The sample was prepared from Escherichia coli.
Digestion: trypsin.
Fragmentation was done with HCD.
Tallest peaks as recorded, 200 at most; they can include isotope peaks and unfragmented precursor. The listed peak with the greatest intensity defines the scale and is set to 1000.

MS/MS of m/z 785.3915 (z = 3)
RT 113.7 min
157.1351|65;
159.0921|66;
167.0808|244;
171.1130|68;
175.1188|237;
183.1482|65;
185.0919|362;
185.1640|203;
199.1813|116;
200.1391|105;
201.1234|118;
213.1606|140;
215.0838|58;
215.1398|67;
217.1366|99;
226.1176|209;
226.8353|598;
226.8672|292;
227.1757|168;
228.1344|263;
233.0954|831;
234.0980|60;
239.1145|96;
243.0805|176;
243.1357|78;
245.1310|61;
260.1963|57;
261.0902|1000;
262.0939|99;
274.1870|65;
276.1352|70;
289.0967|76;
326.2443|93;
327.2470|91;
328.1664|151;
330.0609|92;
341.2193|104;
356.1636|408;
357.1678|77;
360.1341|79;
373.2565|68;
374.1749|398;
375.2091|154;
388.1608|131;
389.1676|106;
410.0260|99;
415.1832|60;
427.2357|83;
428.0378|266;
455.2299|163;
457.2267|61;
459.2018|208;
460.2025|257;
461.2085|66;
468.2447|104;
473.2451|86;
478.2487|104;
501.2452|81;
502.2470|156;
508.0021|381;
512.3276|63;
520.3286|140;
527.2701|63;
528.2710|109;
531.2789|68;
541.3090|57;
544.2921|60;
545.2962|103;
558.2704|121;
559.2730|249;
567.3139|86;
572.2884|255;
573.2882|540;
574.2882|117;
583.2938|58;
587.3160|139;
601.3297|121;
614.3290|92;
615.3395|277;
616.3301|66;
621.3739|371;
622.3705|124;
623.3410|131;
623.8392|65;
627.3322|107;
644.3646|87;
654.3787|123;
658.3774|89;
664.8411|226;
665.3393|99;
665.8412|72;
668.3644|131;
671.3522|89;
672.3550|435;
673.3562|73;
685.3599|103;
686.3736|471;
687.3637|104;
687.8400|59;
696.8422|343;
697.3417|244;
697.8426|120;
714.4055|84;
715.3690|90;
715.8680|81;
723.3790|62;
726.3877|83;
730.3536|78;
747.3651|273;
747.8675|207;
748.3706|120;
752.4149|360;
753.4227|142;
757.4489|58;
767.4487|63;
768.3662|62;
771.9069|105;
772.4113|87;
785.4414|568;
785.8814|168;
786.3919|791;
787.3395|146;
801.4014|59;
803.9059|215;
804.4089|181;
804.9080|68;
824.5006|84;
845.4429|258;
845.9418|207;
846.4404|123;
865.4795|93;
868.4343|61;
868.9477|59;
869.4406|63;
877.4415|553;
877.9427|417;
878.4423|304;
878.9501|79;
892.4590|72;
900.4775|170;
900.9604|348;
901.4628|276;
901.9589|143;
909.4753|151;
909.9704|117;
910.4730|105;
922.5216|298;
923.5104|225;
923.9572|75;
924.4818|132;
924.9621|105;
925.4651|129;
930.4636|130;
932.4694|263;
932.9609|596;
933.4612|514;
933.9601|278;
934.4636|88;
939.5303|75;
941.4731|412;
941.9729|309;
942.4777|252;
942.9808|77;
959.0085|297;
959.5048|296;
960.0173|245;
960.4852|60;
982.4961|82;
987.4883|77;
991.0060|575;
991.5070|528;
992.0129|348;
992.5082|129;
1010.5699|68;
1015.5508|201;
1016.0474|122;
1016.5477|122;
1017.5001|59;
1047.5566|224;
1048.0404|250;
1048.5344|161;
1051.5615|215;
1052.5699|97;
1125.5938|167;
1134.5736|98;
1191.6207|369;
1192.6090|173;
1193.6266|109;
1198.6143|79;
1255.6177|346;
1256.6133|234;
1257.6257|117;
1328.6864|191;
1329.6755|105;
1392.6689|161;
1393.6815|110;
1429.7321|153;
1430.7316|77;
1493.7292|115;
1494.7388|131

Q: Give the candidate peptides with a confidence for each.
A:
1) EMIVQFLTHGM(ox)EGLMTFVVR | fairly high

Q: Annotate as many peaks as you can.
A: y(1)+ 175.12; y(2)+ 274.19; y(3)+ 373.26; y(4)+ 520.33; y(5)+ 621.37; y(6)+ 752.41; y(8)+ 922.52; y(9)+ 1051.56; y(11)+ 1255.62; y(12)+ 1392.67; y(12)++ 696.84; y(13)+ 1493.73; y(13)++ 747.37; y(14)++ 803.91; y(15)++ 877.44; y(16)++ 941.47; y(17)++ 991.01; y(18)++ 1047.56; b(2)+ 261.09; b(3)+ 374.17; b(4)+ 473.25; y(11)-CH4SO+ 1191.62; y(12)-CH4SO+ 1328.69; y(12)-CH4SO++ 664.84; y(12)-H2O++ 687.84; y(13)-CH4SO+ 1429.73; y(13)-CH4SO++ 715.37; y(14)-CH4SO++ 771.91; y(15)-CH4SO++ 845.44; y(15)-H2O++ 868.43; y(16)-CH4SO++ 909.48; y(16)-H2O++ 932.47; y(16)-NH3++ 932.96; y(17)-CH4SO++ 959.01; y(17)-NH3++ 982.50; y(18)-CH4SO++ 1015.55; b(2)-H2O+ 243.08; b(3)-H2O+ 356.16; b(4)-H2O+ 455.23; b(5)-H2O+ 583.29; b(6)-H2O+ 730.35; a(2)+ 233.10; int(IVQ) 341.22; a(2)+ isotope 234.10; b(2)+ isotope 262.09; b(3)-H2O+ isotope 357.17; y(12)-CH4SO++ isotope 665.34; y(12)-CH4SO++ 2nd isotope 665.84; y(12)++ isotope 697.34; y(12)++ 2nd isotope 697.84; y(13)-CH4SO++ isotope 715.87; y(13)++ isotope 747.87; y(13)++ 2nd isotope 748.37; y(6)+ isotope 753.42; y(14)-CH4SO++ isotope 772.41; y(14)++ isotope 804.41; y(14)++ 2nd isotope 804.91; y(15)-CH4SO++ isotope 845.94; y(15)-CH4SO++ 2nd isotope 846.44; y(15)++ isotope 877.94; y(15)++ 2nd isotope 878.44; y(15)++ 3rd isotope 878.95; y(16)-CH4SO++ isotope 909.97; y(16)-CH4SO++ 2nd isotope 910.47; y(16)-NH3++ isotope 933.46; y(16)-NH3++ 2nd isotope 933.96; y(16)-NH3++ 3rd isotope 934.46; y(16)++ isotope 941.97; y(16)++ 2nd isotope 942.48; y(16)++ 3rd isotope 942.98; y(17)-CH4SO++ isotope 959.50; y(17)++ isotope 991.51; y(17)++ 2nd isotope 992.01; y(17)++ 3rd isotope 992.51; y(18)-CH4SO++ isotope 1016.05; y(18)-CH4SO++ 2nd isotope 1016.55; y(9)+ isotope 1052.57; y(11)+ isotope 1256.61; y(11)+ 2nd isotope 1257.63; y(12)+ isotope 1393.68; y(13)-CH4SO+ isotope 1430.73; y(13)+ isotope 1494.74
Probable co-eluting peptide: GMPQIEVTFDIDADGILHVSAK (3+), giving y(5)+ 541.31; y(8)+ 824.50; y(9)+ 939.53; y(10)+ 1010.57; y(11)+ 1125.59